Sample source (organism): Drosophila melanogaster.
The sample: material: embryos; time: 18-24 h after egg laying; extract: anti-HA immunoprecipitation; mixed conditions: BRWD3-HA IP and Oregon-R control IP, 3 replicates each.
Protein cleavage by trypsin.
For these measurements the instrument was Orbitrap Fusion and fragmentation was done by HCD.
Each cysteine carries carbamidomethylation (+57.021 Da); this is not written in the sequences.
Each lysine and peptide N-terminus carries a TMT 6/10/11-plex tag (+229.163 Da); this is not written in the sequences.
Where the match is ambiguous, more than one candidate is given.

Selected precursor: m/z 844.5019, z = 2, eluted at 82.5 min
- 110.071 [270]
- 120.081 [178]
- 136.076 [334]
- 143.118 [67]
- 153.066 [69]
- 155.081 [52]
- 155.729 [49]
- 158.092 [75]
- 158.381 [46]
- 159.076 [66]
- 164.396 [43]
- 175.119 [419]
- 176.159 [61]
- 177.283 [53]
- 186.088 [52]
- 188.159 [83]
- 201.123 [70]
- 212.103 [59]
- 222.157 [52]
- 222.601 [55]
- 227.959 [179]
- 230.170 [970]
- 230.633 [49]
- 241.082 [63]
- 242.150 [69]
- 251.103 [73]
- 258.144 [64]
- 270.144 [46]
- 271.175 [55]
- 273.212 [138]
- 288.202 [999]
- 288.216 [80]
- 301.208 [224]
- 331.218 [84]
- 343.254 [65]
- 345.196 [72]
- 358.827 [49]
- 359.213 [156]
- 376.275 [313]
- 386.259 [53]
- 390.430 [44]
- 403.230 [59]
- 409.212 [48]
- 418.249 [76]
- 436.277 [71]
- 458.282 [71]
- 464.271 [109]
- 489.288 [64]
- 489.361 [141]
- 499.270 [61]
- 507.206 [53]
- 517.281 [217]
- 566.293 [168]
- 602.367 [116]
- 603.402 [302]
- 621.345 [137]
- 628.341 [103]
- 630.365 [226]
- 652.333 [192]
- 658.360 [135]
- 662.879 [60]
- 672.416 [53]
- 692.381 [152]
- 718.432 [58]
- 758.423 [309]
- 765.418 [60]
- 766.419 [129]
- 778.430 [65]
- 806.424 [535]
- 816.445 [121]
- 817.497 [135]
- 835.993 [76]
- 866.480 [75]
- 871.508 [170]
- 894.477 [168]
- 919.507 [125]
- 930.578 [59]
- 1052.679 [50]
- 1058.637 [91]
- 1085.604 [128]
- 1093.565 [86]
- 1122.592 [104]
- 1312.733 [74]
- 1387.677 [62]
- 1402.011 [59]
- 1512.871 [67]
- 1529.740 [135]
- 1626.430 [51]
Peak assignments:
230.170	whole tag
331.218	a(1)
359.213	b(1)
376.275	y(1)
418.249	a(2)
489.288	a(3)
489.361	y(2)
499.270	b(3)-H2O
517.281	b(3)
602.367	a(4)
603.402	y(3)
630.365	b(4)
718.432	y(4)
758.423	b(5)
817.497	y(5)
835.993	p-NH3++
871.508	b(6)
930.578	y(6)
1058.637	y(7)
1085.604	b(8)
1312.733	b(10)
Proposed peptides:
#1 ESALQLVDNLK (prob. 0.99)
Modifications: only the fixed ones; Elemental formula: C69[13C]8H132N16[15N]2O23; Precursor error: -1.7 ppm; Share of listed intensity explained: 33%; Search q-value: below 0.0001; Source protein: Mushroom body defect protein (mud, Q1KN24); Position in protein: 1261-1271; Species: Drosophila melanogaster; Precursor neutral mass: 1686.989 Da